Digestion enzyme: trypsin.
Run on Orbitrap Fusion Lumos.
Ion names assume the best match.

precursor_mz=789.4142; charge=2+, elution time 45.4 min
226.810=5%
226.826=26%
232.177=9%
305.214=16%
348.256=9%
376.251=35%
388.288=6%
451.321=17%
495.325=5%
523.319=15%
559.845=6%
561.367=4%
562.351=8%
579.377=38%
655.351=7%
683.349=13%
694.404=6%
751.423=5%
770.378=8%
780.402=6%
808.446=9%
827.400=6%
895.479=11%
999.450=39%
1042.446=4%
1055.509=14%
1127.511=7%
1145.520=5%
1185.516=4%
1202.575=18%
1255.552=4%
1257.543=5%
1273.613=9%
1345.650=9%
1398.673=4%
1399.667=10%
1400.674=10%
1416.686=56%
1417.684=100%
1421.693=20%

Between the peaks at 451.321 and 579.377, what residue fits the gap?
The difference is 128.056, which corresponds to glutamine (Q), residue mass 128.059.

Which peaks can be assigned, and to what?
y(1) at 451.321 | y(2) at 579.377 | y(3) at 694.404 | y(4) at 751.423 | y(5) at 808.446 | y(6) at 895.479 | y(7) at 1055.509 | y(8) at 1202.575 | b(1) at 376.251 | b(2) at 523.319 | b(3) at 683.349 | b(4) at 770.378 | b(5) at 827.400 | b(7) at 999.450 | b(8) at 1127.511 | y(2)-H2O at 561.367 | y(2)-NH3 at 562.351 | a(1) at 348.256 | a(2) at 495.325 | a(3) at 655.351 | precursor-H2O^2 at 780.402 | tag ion at 305.214

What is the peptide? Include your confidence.
[+304.2071]-AFC[+57.0215]SGGDQK[+304.2071]
Confidence: 0.99

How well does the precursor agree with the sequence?
The deviation from the calculated m/z of 789.4155 is -1.7 ppm.

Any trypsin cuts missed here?
Zero missed sites.

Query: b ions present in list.
b1, b2, b3, b4, b5, b7 and b8.